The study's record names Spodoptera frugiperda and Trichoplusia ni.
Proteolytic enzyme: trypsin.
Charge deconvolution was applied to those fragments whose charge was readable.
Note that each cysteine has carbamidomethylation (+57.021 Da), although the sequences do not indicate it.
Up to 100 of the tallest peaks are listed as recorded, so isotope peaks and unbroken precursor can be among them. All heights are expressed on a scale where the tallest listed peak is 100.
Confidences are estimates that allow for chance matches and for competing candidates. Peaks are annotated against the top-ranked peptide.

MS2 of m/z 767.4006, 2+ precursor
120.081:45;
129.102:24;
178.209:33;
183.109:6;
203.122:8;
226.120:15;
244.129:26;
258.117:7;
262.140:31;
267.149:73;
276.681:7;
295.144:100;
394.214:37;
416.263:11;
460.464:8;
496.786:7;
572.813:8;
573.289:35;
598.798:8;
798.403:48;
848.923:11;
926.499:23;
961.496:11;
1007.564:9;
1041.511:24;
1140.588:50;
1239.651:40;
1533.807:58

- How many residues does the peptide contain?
  Residue count: 13.

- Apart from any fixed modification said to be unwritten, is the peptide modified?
  No, none to report.

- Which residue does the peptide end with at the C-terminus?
  Aspartate, i.e. D.

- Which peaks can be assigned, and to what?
  262.140 = y2+, 573.289 = y5+, 798.403 = y7+, 926.499 = y8+, 1041.511 = y9+, 1140.588 = y10+, 1239.651 = y11+, 295.144 = b2+, 394.214 = b3+, 961.496 = b8+, 244.129 = y2-H2O+, 267.149 = a2+, 226.120 = PQ internal, 120.081 = immonium F

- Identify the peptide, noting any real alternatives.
  FFVVDKPQPVDKD (0.99)

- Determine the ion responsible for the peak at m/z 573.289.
  The peak at m/z 573.289 comes from y5+, that is, the last 5 residues (PVDKD), charge 1+.

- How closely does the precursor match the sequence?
  Calculated m/z: 767.4010; error: -0.6 ppm.

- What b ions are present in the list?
  b2, b3 and b8.